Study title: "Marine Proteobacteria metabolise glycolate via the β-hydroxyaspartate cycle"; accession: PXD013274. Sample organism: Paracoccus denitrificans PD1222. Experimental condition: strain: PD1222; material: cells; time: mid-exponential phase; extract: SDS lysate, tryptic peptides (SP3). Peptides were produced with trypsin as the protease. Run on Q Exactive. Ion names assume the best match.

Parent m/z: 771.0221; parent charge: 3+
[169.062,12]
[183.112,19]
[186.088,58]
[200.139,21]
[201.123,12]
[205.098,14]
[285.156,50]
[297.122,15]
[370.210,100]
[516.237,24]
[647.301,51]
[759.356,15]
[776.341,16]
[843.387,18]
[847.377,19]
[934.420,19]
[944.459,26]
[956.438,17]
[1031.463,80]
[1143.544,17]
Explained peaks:
ion	m/z
y6	647.301
y7	776.341
y8	847.377
y9	934.420
y10	1031.463
y10++	516.237
b2	205.098
int(GAQL)	370.210
Interpretation: FGAQLETSFGQNPSAEGEGQEK
P(correct): 0.90
Theoretical neutral mass: 2310.0400 Da | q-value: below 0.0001 | Protein: Amino acid/amide ABC transporter substrate-binding protein, HAAT family (Pden_3932, A1B904) | Neutral mass: 2310.044 Da